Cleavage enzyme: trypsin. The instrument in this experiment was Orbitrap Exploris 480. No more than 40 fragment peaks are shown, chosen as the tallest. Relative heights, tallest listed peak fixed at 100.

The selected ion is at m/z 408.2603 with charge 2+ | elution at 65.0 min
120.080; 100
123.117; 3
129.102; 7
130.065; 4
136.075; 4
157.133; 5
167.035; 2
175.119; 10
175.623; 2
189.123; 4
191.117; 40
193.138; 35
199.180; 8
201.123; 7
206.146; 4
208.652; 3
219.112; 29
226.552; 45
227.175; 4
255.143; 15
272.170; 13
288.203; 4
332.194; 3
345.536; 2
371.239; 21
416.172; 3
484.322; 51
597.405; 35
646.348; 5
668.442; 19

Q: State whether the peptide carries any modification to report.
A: No, none to report.

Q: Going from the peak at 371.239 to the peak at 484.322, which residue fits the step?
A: The spacing of 113.083 matches leucine or isoleucine (L/I), whose residue mass is 113.084.

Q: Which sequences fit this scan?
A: FAIIVPR (confidence 99%)

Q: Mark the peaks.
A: F immonium at 120.080 | y1 at 175.119 | a2 at 191.117 | II-CO internal at 199.180 | b2 at 219.112 | II internal at 227.175 | y2-NH3 at 255.143 | y2 at 272.170 | b3 at 332.194 | y3 at 371.239 | y4 at 484.322 | y5 at 597.405 | y6 at 668.442

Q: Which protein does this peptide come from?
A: 6,7-dimethyl-8-ribityllumazine synthase (ribH, A0ABX5QQL8), residues 19 to 25.